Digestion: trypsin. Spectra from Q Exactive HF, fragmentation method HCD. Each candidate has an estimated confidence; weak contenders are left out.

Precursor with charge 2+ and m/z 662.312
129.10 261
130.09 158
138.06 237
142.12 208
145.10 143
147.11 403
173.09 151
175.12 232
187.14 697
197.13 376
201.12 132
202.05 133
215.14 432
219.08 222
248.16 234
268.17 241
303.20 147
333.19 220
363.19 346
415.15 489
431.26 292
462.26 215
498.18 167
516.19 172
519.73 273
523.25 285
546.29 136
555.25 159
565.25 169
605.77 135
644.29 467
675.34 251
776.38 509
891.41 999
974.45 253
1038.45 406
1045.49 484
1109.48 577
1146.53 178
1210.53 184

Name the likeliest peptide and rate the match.
ITAM[+15.9949]DTEDQGVK
Reliability: almost certain, 99%

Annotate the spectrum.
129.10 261 y1-H2O
130.09 158 y1-NH3
138.06 237 unknown
142.12 208 unknown
145.10 143 internal-TA-CO
147.11 403 y1
173.09 151 internal-TA
175.12 232 unknown
187.14 697 a2
197.13 376 b2-H2O
201.12 132 unknown
202.05 133 unknown
215.14 432 b2
219.08 222 internal-AM[+15.9949]
248.16 234 unknown
268.17 241 b3-H2O
303.20 147 y3
333.19 220 unknown
363.19 346 unknown
415.15 489 unknown
431.26 292 y4
462.26 215 unknown
498.18 167 unknown
516.19 172 unknown
519.73 273 y9++
523.25 285 y10-CH4SO++
546.29 136 y5
555.25 159 y10++
565.25 169 unknown
605.77 135 y11++
644.29 467 unknown
675.34 251 y6
776.38 509 y7
891.41 999 y8
974.45 253 unknown
1038.45 406 y9
1045.49 484 y10-CH4SO
1109.48 577 y10
1146.53 178 y11-CH4SO
1210.53 184 y11